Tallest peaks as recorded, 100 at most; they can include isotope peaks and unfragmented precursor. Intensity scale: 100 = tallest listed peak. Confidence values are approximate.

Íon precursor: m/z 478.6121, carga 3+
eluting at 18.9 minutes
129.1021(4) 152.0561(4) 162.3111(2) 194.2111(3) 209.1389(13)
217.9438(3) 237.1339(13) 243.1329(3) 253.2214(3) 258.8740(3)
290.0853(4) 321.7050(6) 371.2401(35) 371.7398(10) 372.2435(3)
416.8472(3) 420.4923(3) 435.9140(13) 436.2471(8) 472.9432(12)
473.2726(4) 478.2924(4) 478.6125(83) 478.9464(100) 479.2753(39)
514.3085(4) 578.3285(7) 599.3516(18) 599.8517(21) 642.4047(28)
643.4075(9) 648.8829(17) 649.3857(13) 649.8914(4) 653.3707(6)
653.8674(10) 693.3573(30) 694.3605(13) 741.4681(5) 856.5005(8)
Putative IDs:
  HVEIVDVGKRPGK	fairly high, 90%
Modified residues: none
Formula: C63H108N20O18
Theoretical neutral mass: 1432.8150 Da
Explained intensity: 78%
Cleavages seen: 5 of 12
From protein: uroporphyrinogen-III C-methyltransferase (nasF, A0A0D8FYQ2)
Annotation: 642.40 -> y6 | 321.71 -> y6 2+ | 741.47 -> y7 +V | 371.24 -> y7 2+ | 856.50 -> y8 +D | 599.35 -> y11 2+ +EIV | 648.88 -> y12 2+ +V | 237.13 -> b2 +HV | 578.33 -> b5 +EIV | 693.36 -> b6 +D | 129.10 -> y1-H2O | 209.14 -> a2 | 478.61 -> p 3+ | 243.13 -> EI internal | 371.74 -> y7 2+ isotope | 372.24 -> y7 2+ 2nd isotope | 478.95 -> p 3+ isotope | 599.85 -> y11 2+ isotope | 643.41 -> y6 isotope | 649.39 -> y12 2+ isotope | 649.89 -> y12 2+ 2nd isotope | 694.36 -> b6 isotope

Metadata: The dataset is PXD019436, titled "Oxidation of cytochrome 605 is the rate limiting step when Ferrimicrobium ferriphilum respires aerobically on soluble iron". The origin of the sample is Ferrimicrobium acidiphilum DSM 19497. Experimental condition: strain: DSM 19497; material: cells. Protease for the digest: trypsin. MS2 spectra: HCD, acquired on Orbitrap Fusion.